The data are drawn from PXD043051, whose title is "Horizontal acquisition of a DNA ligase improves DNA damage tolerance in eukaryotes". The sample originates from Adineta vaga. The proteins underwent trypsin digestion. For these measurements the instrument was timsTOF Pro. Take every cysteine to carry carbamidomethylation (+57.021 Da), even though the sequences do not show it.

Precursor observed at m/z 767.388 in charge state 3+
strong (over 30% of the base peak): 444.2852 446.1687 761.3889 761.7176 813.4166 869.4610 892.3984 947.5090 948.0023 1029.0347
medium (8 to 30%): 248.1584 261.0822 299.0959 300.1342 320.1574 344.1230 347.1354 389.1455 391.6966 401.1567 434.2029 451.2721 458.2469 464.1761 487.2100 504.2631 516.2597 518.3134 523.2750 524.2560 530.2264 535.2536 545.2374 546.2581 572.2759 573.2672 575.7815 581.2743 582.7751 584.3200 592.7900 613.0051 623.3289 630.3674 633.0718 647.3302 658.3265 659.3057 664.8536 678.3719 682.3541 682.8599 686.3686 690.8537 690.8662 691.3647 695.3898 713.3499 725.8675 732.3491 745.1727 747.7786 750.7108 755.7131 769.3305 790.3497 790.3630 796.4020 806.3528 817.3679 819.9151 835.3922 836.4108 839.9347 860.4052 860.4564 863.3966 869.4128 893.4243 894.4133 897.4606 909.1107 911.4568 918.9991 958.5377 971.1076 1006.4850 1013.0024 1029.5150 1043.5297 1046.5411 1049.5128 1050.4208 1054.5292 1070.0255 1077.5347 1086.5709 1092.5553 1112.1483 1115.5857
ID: ENYGVLMLHSLFEHWPVTK
Confidence in the match: 99%
Modified residues: none
Bond coverage: 10 of 18
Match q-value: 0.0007
Observed mass: 2299.142 Da
Residues whose order the peaks leave open: E1-N2, L6-L8, H9-L11, F12-H14, P16-V17
Peak assignments: y2 at 248.1584; y4 at 444.2852; y5 at 630.3674; y8 at 1043.5297; y11++ at 690.8537; y14++ at 869.4610; y15++ at 918.9991; y16++ at 947.5090; y17++ at 1029.0347; b4 at 464.1761; b18++ at 1077.5347; y11-NH3++ at 682.3541; y14-H2O++ at 860.4564; b3-H2O at 389.1455; b4-H2O at 446.1687; b5-H2O at 545.2374; b6-H2O at 658.3265; b6-NH3 at 659.3057; b7-NH3 at 790.3497; parent-H2O+++ at 761.3889; parent-NH3+++ at 761.7176; int. NYGV at 434.2029; y11-NH3++ iso1 at 682.8599; y16++ iso1 at 948.0023